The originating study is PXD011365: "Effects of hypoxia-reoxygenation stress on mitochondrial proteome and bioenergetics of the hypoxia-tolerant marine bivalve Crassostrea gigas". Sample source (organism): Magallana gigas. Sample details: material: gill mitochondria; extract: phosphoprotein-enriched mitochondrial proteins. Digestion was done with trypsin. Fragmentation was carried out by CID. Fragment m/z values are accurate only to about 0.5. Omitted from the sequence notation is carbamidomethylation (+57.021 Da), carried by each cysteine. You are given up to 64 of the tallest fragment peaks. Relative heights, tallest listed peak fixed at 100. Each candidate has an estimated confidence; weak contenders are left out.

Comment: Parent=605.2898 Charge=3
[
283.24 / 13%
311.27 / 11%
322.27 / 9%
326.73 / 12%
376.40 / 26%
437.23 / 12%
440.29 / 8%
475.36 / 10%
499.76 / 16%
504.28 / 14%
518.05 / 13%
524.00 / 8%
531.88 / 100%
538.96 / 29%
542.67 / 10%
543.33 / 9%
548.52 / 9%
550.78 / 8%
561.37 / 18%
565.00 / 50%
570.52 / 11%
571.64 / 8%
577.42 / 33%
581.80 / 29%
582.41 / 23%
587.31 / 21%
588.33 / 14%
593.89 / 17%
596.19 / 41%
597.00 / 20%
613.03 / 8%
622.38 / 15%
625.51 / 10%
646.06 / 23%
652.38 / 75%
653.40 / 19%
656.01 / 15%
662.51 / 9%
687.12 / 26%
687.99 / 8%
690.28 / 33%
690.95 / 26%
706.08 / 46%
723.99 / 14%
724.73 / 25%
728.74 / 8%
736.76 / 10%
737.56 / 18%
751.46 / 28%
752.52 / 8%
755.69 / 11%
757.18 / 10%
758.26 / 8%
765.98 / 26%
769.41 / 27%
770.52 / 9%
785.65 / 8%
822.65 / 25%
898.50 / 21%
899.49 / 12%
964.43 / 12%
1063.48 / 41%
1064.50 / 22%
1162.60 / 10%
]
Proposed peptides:
1) GILGYTEDDVVSQDFR (confidence 0.99)
PTMs: none
Precursor mass error: -3.0 ppm
Bonds covered: 10 of 15
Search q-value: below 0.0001
Observed mass: 1812.848 Da
Peak identities: 283.24 = y(4)²⁺, 322.27 = y(2), 326.73 = y(5)²⁺, 376.40 = y(6)²⁺, 437.23 = y(3), 504.28 = b(5), 531.88 = y(9)-H2O²⁺ or b(10)²⁺, 565.00 = y(4), 581.80 = b(11)²⁺, 587.31 = b(6)-H2O, 625.51 = b(12)²⁺, 652.38 = y(5), 653.40 = y(5) M+1, 656.01 = y(11)²⁺, 737.56 = y(12)²⁺, 751.46 = y(6), 752.52 = y(6) M+1, 765.98 = y(13)²⁺, 822.65 = y(14)²⁺, 964.43 = b(9), 1063.48 = b(10), 1064.50 = b(10) M+1, 1162.60 = b(11)